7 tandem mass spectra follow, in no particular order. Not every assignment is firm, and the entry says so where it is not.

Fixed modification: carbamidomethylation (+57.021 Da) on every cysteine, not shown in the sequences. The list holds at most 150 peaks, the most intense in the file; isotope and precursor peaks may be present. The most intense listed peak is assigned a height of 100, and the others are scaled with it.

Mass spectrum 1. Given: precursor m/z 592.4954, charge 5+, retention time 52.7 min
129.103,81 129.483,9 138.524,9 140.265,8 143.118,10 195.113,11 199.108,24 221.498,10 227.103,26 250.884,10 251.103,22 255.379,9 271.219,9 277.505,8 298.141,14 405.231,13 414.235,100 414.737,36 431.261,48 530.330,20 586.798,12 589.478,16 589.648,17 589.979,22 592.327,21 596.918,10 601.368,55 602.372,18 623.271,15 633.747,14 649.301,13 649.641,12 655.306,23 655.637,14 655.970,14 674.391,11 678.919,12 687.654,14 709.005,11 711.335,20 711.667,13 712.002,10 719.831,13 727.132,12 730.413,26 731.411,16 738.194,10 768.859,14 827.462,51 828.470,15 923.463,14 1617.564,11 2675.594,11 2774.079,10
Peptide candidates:
- DYKSEPYKSESGFKSTEPAPEAVGQVK: 0.90
Modified residues: none
Elemental formula: C131H200N32O46
Error: +3.8 ppm
Precursor neutral mass: 2957.441 Da
Residues the ladder does not order: D1-E5, P6-E17, G24-K27
Fragment ions: 129.103 = y1-H2O, 199.108 = int. EP-CO, 227.103 = int. EP, 251.103 = a2, 298.141 = int. EPA, 405.231 = y8-H2O++, 414.235 = y8++, 414.737 = y8++ iso1, 431.261 = y4, 530.330 = y5, 601.368 = y6, 602.372 = y6 iso1, 623.271 = b5, 655.306 = b17+++, 655.637 = b17+++ iso1, 655.970 = b17+++ iso2, 687.654 = b18+++, 711.335 = b19+++, 711.667 = b19+++ iso1, 712.002 = b19+++ iso2, 730.413 = y7, 731.411 = y7 iso1, 827.462 = y8, 828.470 = y8 iso1

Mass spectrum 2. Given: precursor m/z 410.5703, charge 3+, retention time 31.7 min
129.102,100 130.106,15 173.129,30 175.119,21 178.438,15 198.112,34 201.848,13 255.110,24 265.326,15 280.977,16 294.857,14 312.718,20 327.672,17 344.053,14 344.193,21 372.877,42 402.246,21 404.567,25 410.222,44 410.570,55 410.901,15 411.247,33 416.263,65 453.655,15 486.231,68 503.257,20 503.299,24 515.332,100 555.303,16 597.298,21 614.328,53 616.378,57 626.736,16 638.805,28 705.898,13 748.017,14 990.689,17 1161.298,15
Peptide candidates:
- DRVDKTVQRI: 0.90
Modified residues: none
Elemental formula: C51H92N18O17
Error: +0.2 ppm
Precursor neutral mass: 1228.689 Da
Residues the ladder does not order: D1-D4, Q8-I10
Fragment ions: 255.110 = b2-NH3, 404.567 = precursor-H2O+++, 410.570 = precursor+++, 410.901 = precursor+++ iso1, 416.263 = y3, 486.231 = b4, 515.332 = y4, 597.298 = b5-NH3, 614.328 = b5, 616.378 = y5

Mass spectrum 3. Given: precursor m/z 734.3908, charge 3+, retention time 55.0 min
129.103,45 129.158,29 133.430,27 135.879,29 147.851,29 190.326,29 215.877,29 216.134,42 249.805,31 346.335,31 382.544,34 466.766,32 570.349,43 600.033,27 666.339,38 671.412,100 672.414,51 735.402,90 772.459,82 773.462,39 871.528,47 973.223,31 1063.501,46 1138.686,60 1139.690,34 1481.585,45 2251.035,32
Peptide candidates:
- DTSKSESKAEPAVVTPVLNTK: 0.60
Precursor neutral mass: 2200.151 Da
Fragment ions: 129.103 = y1-H2O, 671.412 = y6, 672.414 = y6 iso1, 772.459 = y7, 773.462 = y7 iso1, 871.528 = y8, 1063.501 = b10, 1138.686 = y11, 1139.690 = y11 iso1

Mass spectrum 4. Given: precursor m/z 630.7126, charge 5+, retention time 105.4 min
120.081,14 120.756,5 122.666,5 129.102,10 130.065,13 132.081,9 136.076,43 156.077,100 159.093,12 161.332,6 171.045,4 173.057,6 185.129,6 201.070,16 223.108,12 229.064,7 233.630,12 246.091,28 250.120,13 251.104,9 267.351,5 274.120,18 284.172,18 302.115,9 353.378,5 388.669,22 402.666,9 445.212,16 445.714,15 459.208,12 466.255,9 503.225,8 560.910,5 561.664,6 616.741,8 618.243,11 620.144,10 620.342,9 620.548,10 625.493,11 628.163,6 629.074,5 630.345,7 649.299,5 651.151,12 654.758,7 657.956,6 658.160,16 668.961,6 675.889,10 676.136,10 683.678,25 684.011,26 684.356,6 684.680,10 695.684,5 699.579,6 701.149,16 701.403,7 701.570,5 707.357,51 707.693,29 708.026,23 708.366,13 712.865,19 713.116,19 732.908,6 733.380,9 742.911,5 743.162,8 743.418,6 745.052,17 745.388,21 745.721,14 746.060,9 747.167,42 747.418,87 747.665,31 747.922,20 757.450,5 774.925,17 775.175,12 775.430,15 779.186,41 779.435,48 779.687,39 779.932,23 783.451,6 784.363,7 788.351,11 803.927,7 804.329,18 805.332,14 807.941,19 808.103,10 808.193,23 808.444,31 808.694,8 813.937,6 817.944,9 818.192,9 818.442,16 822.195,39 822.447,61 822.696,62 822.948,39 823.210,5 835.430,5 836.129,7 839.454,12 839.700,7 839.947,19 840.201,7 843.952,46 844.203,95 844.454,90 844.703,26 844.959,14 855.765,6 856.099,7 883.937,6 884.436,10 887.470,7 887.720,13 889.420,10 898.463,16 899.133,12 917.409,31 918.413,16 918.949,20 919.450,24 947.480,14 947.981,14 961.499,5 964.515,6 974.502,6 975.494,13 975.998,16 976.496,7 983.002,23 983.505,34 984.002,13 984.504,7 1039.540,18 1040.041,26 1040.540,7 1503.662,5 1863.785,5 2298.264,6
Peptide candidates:
- DWCRWLLAGGRTPDEFATIVRSYDKH: 0.90
Modified residues: only the fixed ones
Elemental formula: C141H209N41O40S
Error: -1.1 ppm
Precursor neutral mass: 3148.527 Da
Residues the ladder does not order: D1-W2, C3-R4, G9-D14, E15-R21, S22-D24
Fragment ions: 120.081 = immonium F, 136.076 = immonium Y, 156.077 = y1, 159.093 = immonium W, 274.120 = a2, 284.172 = y2, 302.115 = b2, 402.666 = b5++, 459.208 = b6++, 618.243 = b4, 649.299 = y5, 683.678 = y18+++, 684.011 = y18+++ iso1, 707.357 = y19+++, 707.693 = y19+++ iso1, 708.026 = y19+++ iso2, 708.366 = y19+++ iso3, 733.380 = y12++, 745.052 = y20+++, 745.388 = y20+++ iso1, 745.721 = y20+++ iso2, 746.060 = y20+++ iso3, 804.329 = b5, 805.332 = b5 iso1, 889.420 = a6, 917.409 = b6, 918.413 = b6 iso1

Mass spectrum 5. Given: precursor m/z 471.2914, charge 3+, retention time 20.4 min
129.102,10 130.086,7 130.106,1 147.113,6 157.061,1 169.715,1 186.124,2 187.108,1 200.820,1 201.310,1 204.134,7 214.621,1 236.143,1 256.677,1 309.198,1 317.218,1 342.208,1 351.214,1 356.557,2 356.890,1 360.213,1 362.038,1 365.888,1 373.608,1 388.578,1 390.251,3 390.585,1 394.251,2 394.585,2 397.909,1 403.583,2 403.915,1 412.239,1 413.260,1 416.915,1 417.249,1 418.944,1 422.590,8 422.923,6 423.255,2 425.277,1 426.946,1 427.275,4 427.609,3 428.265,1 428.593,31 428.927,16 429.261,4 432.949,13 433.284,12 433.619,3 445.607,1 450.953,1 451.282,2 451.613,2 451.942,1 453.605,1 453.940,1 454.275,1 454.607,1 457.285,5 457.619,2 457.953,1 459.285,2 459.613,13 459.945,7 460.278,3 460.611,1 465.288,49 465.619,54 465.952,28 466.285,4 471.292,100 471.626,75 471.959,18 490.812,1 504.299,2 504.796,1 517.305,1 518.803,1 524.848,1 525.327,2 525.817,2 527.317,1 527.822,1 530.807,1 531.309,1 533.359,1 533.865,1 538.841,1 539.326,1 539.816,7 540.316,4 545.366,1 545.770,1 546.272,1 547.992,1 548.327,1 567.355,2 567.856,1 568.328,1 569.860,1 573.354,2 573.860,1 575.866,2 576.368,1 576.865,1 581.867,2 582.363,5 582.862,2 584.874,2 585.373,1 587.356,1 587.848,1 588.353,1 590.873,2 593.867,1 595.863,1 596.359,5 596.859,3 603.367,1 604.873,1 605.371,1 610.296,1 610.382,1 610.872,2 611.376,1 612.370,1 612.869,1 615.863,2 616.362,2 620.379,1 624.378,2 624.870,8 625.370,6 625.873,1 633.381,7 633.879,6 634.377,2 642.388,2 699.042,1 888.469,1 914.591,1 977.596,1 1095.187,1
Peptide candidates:
- DRRAKGRLAALGK: 0.90
Modified residues: none
Elemental formula: C59H110N24O16
Error: -0.6 ppm
Precursor neutral mass: 1410.852 Da
Residues the ladder does not order: A4-A10
Fragment ions: 129.102 = y1-H2O, 130.086 = y1-NH3, 130.106 = y1-H2O iso1, 147.113 = y1, 186.124 = y2-H2O, 187.108 = y2-NH3, 204.134 = y2, 214.621 = b3++, 317.218 = y3, 412.239 = b7-NH3++, 413.260 = int. RAKG, 432.949 = y12+++, 433.284 = y12+++ iso1, 433.619 = y12+++ iso2, 465.288 = precursor-H2O+++, 465.619 = precursor-NH3+++, 465.952 = precursor-NH3+++ iso1, 466.285 = precursor-NH3+++ iso2, 471.292 = precursor+++, 471.626 = precursor+++ iso1, 471.959 = precursor+++ iso2, 504.299 = b9-NH3++, 504.796 = b9-NH3++ iso1, 539.326 = b10-H2O++, 539.816 = b10-NH3++, 540.316 = b10-NH3++ iso1, 548.327 = b10++, 595.863 = b11-H2O++, 596.359 = b11-NH3++, 596.859 = b11-NH3++ iso1, 604.873 = b11++, 605.371 = b11++ iso1, 624.378 = b12-H2O++, 624.870 = b12-NH3++, 625.370 = b12-NH3++ iso1, 625.873 = b12-NH3++ iso2, 633.381 = b12++, 633.879 = b12++ iso1, 634.377 = b12++ iso2

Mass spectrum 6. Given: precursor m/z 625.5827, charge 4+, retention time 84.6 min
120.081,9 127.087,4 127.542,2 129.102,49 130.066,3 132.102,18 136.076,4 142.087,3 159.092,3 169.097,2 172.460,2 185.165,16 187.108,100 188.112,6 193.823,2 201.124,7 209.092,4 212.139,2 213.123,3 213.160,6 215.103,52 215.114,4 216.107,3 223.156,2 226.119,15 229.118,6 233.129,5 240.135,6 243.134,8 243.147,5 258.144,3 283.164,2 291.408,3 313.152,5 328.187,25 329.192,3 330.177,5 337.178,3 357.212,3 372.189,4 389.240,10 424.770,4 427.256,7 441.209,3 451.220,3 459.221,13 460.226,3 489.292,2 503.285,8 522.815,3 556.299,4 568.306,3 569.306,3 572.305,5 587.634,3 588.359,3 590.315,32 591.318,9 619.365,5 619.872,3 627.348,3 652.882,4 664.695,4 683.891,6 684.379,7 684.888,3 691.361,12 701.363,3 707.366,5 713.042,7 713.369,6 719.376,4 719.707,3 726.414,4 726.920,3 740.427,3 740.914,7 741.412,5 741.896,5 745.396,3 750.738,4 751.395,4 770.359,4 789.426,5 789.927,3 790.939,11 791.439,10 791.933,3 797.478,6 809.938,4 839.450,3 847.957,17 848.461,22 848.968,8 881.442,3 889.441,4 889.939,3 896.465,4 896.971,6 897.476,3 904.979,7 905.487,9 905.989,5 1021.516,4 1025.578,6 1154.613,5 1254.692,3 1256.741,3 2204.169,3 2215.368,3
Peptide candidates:
- DVLVEKLKHLEFENNTSNKEL: 0.99
Modified residues: none
Elemental formula: C110H179N29O37
Error: +0.0 ppm
Precursor neutral mass: 2498.302 Da
Residues the ladder does not order: D1-V2, K6-L7, K8-L10, K19-E20
Fragment ions: 120.081 = immonium F, 132.102 = y1, 185.165 = int. VL-CO, 187.108 = a2, 188.112 = a2 iso1, 201.124 = int. VE-CO, 213.160 = int. VL, 215.103 = b2, 216.107 = b2 iso1, 229.118 = int. VE, 240.135 = int. EK-H2O, 243.134 = y2-H2O, 243.147 = int. NK, 258.144 = int. EK, 328.187 = b3, 329.192 = b3 iso1, 330.177 = int. SNK, 337.178 = y6-H2O++, 357.212 = int. VEK, 372.189 = int. NKE, 389.240 = y3, 427.256 = b4, 451.220 = y8-H2O++, 459.221 = int. SNKE, 460.226 = int. SNKE iso1, 503.285 = y4, 522.815 = b9-H2O++, 556.299 = b5, 572.305 = y5-H2O, 588.359 = b10++, 590.315 = y5, 591.318 = y5 iso1, 652.882 = b11++, 691.361 = y6, 726.414 = b12++, 726.920 = b12++ iso1, 790.939 = b13++, 791.439 = b13++ iso1, 797.478 = b7, 839.450 = b14-NH3++, 847.957 = b14++, 848.461 = b14++ iso1, 848.968 = b14++ iso2, 896.465 = b15-NH3++, 896.971 = b15-NH3++ iso1, 897.476 = b15-NH3++ iso2, 904.979 = b15++, 905.487 = b15++ iso1, 905.989 = b15++ iso2

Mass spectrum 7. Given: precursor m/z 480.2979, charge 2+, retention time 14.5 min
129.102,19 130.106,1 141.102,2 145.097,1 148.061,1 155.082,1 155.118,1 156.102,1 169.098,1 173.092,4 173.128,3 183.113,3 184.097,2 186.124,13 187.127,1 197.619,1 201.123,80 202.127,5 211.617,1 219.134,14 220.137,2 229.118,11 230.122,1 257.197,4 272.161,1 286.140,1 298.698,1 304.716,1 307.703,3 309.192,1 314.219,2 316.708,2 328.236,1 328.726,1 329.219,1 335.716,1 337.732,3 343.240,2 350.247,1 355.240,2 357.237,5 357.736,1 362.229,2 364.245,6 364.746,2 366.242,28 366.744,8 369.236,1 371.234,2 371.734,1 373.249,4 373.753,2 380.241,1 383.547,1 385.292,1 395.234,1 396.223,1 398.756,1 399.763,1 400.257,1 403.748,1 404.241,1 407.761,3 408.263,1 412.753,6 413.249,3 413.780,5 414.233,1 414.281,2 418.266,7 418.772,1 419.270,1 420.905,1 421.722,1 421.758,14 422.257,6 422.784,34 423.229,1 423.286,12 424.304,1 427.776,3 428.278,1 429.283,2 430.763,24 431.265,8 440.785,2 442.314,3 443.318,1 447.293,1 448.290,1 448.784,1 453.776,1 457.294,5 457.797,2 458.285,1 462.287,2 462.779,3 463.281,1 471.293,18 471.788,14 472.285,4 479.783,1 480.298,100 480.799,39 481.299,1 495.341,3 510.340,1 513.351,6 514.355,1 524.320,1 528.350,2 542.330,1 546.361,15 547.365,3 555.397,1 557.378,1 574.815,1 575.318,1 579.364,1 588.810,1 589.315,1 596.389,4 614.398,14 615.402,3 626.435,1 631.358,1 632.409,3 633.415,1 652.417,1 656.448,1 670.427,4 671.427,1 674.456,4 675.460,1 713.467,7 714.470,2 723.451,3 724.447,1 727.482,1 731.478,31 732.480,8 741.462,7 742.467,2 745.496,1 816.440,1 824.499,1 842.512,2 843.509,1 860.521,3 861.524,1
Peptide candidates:
- DLGKKKATV: 0.99
Modified residues: none
Elemental formula: C42H78N12O13
Error: +0.1 ppm
Precursor neutral mass: 958.581 Da
Residues the ladder does not order: none
Fragment ions: 145.097 = int. AT-CO, 155.082 = int. AT-H2O, 173.092 = int. AT, 186.124 = int. GK, 187.127 = int. GK iso1, 201.123 = a2, 202.127 = a2 iso1, 219.134 = y2, 220.137 = y2 iso1, 229.118 = b2, 230.122 = b2 iso1, 257.197 = int. KK, 272.161 = y3-H2O, 286.140 = b3, 314.219 = int. GKK, 328.236 = int. KKA, 328.726 = y6-H2O++, 329.219 = y6-NH3++, 335.716 = b6++, 337.732 = y6++, 357.237 = y7-H2O++, 357.736 = y7-H2O++ iso1, 362.229 = b7-H2O++, 366.242 = y7++, 366.744 = y7++ iso1, 371.234 = b7++, 371.734 = b7++ iso1, 385.292 = int. KKK, 396.223 = b4-H2O, 400.257 = y4-H2O, 412.753 = b8-H2O++, 413.249 = b8-NH3++, 413.780 = y8-H2O++, 414.233 = b4, 414.281 = y8-H2O++ iso1, 418.266 = y4, 419.270 = y4 iso1, 421.758 = b8++, 422.257 = b8++ iso1, 422.784 = y8++, 423.286 = y8++ iso1, 429.283 = int. KKAT, 442.314 = int. GKKK, 443.318 = int. GKKK iso1, 471.293 = precursor-H2O++, 471.788 = precursor-NH3++, 472.285 = precursor-NH3++ iso1, 480.298 = precursor++, 480.799 = precursor++ iso1, 481.299 = precursor++ iso2, 524.320 = b5-H2O, 528.350 = y5-H2O, 542.330 = b5, 546.361 = y5, 547.365 = y5 iso1, 652.417 = b6-H2O, 656.448 = y6-H2O, 670.427 = b6, 671.427 = b6 iso1, 674.456 = y6, 675.460 = y6 iso1, 713.467 = y7-H2O, 714.470 = y7-H2O iso1, 723.451 = b7-H2O, 731.478 = y7, 732.480 = y7 iso1, 741.462 = b7, 742.467 = b7 iso1, 824.499 = b8-H2O, 842.512 = b8, 843.509 = b8 iso1

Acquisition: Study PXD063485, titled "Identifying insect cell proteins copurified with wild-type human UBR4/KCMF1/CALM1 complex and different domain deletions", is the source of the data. The sample was prepared from Trichoplusia ni. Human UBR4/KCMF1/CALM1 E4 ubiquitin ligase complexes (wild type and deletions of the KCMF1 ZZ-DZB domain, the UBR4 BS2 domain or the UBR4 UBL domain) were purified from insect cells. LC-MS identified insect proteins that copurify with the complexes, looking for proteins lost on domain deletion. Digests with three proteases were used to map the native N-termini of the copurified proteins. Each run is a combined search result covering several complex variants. Conditions of this sample: strain: High Five cells; material: purified recombinant human UBR4/KCMF1/CALM1 complex with copurified insect proteins; extract: HisTrap affinity and size-exclusion purification. Protease used: Asp-N. Peptides were fragmented with HCD and the spectra were recorded on Orbitrap Exploris 480.